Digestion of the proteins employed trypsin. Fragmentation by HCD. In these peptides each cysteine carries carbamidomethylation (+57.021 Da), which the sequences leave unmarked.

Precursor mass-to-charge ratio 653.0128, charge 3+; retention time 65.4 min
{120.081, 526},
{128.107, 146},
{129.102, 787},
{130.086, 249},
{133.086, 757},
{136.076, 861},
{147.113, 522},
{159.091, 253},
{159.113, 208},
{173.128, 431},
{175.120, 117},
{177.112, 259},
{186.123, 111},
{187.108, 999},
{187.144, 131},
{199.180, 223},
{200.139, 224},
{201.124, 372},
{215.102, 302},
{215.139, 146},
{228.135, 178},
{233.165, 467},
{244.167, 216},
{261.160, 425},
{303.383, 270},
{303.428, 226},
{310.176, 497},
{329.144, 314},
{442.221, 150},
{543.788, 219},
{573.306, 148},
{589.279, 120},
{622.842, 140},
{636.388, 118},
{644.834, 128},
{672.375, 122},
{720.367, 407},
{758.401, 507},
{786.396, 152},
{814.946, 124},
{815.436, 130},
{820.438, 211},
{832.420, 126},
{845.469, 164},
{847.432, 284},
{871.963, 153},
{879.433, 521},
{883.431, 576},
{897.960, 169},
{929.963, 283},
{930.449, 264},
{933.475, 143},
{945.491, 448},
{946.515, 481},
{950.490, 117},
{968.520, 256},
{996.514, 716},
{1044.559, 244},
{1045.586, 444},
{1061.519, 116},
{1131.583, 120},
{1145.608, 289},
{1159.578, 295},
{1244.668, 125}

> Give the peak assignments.
y1-H2O 129.102
y1-NH3 130.086
y1 147.113
a2 187.108
b2 215.102
b3 329.144
y10++ 573.306
y11++ 622.842
y12++ 672.375
y14++ 758.401
y15++ 814.946
y16++ 871.963
y8 945.491
y9 1044.559
y10 1145.608
y11 1244.668

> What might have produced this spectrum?
DVNLGDVVTVGQCRPLSK
Confidence in the match: near certain, 99%